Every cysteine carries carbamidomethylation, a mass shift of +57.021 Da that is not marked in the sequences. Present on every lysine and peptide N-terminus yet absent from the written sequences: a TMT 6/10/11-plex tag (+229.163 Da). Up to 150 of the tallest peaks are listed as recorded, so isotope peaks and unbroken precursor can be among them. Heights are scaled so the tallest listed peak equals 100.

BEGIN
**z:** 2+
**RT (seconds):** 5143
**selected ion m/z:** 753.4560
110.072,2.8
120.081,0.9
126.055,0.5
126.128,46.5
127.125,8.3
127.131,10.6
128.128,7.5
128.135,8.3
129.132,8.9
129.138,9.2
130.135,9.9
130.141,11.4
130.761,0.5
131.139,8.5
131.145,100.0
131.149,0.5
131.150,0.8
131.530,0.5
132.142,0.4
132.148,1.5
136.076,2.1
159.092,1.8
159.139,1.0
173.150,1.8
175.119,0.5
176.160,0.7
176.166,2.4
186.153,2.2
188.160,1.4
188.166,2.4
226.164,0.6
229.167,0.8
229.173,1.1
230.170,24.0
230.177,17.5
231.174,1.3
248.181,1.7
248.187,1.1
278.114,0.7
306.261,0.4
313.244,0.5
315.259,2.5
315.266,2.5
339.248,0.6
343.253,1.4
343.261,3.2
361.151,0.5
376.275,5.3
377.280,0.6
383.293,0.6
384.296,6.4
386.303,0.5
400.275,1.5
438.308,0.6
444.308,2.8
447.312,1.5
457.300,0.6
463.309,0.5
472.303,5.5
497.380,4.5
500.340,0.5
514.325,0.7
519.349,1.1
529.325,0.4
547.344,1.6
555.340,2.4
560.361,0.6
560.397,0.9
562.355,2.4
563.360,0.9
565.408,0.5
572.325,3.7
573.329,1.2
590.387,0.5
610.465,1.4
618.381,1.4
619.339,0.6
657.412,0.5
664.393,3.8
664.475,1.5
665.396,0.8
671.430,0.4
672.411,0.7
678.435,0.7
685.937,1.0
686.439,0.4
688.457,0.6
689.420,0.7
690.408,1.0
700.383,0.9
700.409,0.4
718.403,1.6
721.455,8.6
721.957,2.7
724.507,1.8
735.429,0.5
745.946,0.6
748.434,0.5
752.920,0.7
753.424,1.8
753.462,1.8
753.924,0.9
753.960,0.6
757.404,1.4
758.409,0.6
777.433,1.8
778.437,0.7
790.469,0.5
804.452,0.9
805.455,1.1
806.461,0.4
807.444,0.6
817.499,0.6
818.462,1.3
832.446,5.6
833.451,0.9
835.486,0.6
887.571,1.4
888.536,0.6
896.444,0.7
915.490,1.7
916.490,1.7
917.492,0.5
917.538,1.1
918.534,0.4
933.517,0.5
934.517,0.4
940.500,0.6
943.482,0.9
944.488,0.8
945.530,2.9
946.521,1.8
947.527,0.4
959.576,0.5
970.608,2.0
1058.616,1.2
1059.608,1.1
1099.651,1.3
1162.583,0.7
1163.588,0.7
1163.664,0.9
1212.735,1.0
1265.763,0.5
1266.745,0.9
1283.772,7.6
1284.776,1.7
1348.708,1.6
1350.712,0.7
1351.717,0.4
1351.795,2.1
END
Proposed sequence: IGFAAEQLAK, 90%
Molecular formula: C64[13C]8H118N14[15N]2O18 | Calculated mass: 1504.9019 Da | Explained intensity: 62% | Bond coverage: 9 of 9 | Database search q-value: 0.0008 | Protein match: Dolichyl-diphosphooligosaccharide--protein glycosyltransferase subunit TUSC3 (TUSC3, Q13454) | Residues the ladder does not order: none
Labelled peaks: Imm-F = 120.081, tag reporter = 126.128, tag reporter = 127.125, tag reporter = 127.131, tag reporter = 128.128, tag reporter = 128.135, tag reporter = 129.132, tag reporter = 129.138, tag reporter = 130.135, tag reporter = 130.141, tag reporter = 131.139, tag reporter = 131.145, tag reporter = 131.149, tag reporter = 131.150, whole tag = 230.170, whole tag isotope = 231.174, a1 = 315.259, b1 = 343.253, y1 = 376.275, y1 isotope = 377.280, b2 = 400.275, y2 = 447.312, a3 = 519.349, b3 = 547.344, y3 = 560.397, a4 = 590.387, b4 = 618.381, y4-NH3 = 671.430, y4 = 688.457, b5 = 689.420, prec^2 = 753.462, prec^2 isotope = 753.960, a6 = 790.469, y5 = 817.499, b6 = 818.462, y6 = 888.536, b7 = 946.521, b7 isotope = 947.527, y7 = 959.576, y9 = 1163.664

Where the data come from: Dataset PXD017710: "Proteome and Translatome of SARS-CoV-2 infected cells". Sample organism: Homo sapiens. Sample conditions: run type: fraction series; material: cells; fraction: 6. The peptides come from proteins digested with trypsin. Instrument: Q Exactive HF (fragmentation by HCD).